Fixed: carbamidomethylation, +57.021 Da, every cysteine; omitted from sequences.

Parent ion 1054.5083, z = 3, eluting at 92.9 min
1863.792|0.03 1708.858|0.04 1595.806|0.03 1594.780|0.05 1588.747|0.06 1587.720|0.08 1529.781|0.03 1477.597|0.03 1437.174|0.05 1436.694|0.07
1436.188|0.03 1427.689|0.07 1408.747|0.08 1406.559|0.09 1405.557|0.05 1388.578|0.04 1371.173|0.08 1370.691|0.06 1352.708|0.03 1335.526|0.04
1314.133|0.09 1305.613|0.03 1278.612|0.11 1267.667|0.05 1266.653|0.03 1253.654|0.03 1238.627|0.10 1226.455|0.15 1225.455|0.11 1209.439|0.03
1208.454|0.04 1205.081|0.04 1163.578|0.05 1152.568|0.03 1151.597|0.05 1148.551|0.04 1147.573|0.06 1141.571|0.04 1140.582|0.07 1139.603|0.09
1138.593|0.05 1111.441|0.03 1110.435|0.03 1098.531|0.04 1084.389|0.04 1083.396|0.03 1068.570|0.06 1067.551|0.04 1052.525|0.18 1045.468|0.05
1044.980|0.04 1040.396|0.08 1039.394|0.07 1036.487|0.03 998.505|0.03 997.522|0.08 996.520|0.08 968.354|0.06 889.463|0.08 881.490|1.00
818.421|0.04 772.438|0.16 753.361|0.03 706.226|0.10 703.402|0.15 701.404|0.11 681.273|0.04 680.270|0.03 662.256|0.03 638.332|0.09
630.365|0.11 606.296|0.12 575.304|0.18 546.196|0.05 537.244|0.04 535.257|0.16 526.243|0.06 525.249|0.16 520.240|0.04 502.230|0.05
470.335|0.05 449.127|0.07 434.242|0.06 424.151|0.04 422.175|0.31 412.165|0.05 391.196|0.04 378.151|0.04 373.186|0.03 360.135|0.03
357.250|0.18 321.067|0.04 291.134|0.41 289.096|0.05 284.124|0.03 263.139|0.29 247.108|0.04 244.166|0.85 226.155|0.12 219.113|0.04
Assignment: [Delta:H(2)C(2)]-TYMLAFDVNDEKNWGLSVYADKPETTK
Assignment confidence: moderate
Neutral mass: 3160.503 Da
Fragment ions: 263.139 [a2], 291.134 [b2], 422.175 [b3], 535.257 [b4], 575.304 [y5], 606.296 [b5], 703.402 [y6], 753.361 [b6], 818.421 [y7], 889.463 [y8], 1052.525 [y9], 1147.573 [y20^2], 1151.597 [y10], 1205.081 [y21^2], 1238.627 [y11], 1278.612 [y22^2], 1305.613 [y23-NH3^2], 1314.133 [y23^2], 1370.691 [y24^2], 1408.747 [y13], 1427.689 [y25-NH3^2], 1436.188 [y25^2], 1436.694 [y25^2+i], 1708.858 [y15]

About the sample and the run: Sample source (organism): Homo sapiens. Sample details: material: wound fluid; clinical group: fingertip amputation wound; treatment: silicone finger cap. Digest: trypsin. Instrument used: Q Exactive HF.